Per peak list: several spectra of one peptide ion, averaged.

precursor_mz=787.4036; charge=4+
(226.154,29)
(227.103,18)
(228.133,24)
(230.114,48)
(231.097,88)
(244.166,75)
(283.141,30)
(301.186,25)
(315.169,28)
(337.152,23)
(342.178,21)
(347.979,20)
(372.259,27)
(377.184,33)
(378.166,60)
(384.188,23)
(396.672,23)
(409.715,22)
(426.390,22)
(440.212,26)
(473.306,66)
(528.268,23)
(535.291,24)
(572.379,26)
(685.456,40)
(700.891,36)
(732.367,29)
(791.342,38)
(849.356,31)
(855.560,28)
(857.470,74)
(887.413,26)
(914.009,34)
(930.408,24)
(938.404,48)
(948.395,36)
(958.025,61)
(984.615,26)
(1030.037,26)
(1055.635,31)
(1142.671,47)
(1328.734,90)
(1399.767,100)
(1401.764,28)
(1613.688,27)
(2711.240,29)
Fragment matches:
y2-H2O+: 226.154
PE internal: 227.103
NI internal: 228.133
b2+: 231.097
y2+: 244.166
LSN internal: 315.169
y3+: 372.259
b3+: 378.166
y4+: 473.306
y5+: 572.379
y6+: 685.456
b8+: 849.356
y8+: 855.560
y17++: 857.470
y18++: 914.009
b9-H2O+: 930.408
b9+: 948.395
y9+: 984.615
y10+: 1055.635
y11+: 1142.671
y13+: 1328.734
y14+: 1399.767
Hits:
1. TQ[Deamidated]FMGPEGVAN[Deamidated]VSLSNIAGESAEGLLVTKPK [0.65]
2. TQFMGPEGVAN[Deamidated]VSLSN[Deamidated]IAGESAEGLLVTKPK [0.30]
Positional isomers that this scan does not fully resolve.
Protein: Leu/Ile/Val-binding protein (livJ, P0AD96)
Protein positions: 243-273
Organism: Escherichia coli

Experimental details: The sample was taken from Escherichia coli. Fragmentation used: HCD.